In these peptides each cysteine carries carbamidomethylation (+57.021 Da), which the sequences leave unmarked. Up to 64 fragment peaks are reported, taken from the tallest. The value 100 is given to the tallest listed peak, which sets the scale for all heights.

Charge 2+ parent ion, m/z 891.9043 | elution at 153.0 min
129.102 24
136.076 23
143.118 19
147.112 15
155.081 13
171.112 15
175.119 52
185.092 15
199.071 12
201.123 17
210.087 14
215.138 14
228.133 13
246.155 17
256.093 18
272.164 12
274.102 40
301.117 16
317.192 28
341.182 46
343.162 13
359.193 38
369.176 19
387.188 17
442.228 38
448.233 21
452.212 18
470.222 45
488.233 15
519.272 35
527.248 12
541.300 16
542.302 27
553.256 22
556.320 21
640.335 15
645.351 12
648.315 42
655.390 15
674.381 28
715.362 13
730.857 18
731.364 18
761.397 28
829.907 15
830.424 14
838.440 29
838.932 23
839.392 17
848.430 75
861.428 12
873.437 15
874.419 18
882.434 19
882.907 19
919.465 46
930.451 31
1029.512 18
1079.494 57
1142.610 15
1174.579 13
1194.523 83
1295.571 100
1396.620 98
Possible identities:
* ESGLTTDCASLEAMAAR (prob. 99%)
Molecular formula: C70H119N21O29S2 | Error: +0.9 ppm | Matched intensity: 57% | Bond coverage: 14 of 16 | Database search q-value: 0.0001
Explained peaks:
int GL-CO 143.118
int GL 171.112
y1+ 175.119
b2-H2O+ 199.071
int SL 201.123
int LT 215.138
y2+ 246.155
b3-H2O+ 256.093
b3+ 274.102
y3+ 317.192
a4+ 359.193
b4-H2O+ 369.176
b4+ 387.188
y4+ 448.233
b5-H2O+ 470.222
b5+ 488.233
y5+ 519.272
y6+ 648.315
y7+ 761.397
y8-H2O+ 830.424
y8+ 848.430
y9+ 919.465
y10+ 1079.494
y11+ 1194.523
y12+ 1295.571
y13+ 1396.620

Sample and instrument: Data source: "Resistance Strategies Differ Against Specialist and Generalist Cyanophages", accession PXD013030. The sample: organism: Synechococcus; treatment: cyanophage infection. The digest was prepared with trypsin. Mass spectrometer: Q Exactive. Fragmentation method: HCD.